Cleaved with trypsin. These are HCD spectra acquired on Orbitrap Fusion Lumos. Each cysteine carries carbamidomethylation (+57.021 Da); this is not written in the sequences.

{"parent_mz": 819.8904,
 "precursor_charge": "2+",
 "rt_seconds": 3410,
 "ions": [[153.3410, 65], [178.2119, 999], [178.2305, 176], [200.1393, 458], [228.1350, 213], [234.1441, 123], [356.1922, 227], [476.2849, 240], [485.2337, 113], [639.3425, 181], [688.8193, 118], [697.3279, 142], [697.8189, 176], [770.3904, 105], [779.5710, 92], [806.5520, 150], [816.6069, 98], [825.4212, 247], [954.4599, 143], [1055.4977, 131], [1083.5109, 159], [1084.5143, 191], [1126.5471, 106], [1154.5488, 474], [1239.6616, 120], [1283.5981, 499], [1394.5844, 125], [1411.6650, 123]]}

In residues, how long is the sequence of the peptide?
It contains 12 residues.

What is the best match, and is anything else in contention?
{"NLQEAEEWYK(gg)SK": 0.99}

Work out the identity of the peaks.
234.1441 [y2], 476.2849 [y3], 639.3425 [y4], 825.4212 [y5], 954.4599 [y6], 1083.5109 [y7], 1154.5488 [y8], 1283.5981 [y9], 1411.6650 [y10], 228.1350 [b2], 356.1922 [b3], 485.2337 [b4], 697.3279 [y10-H2O^2], 697.8189 [y10-NH3^2], 200.1393 [a2], 1084.5143 [y7+i]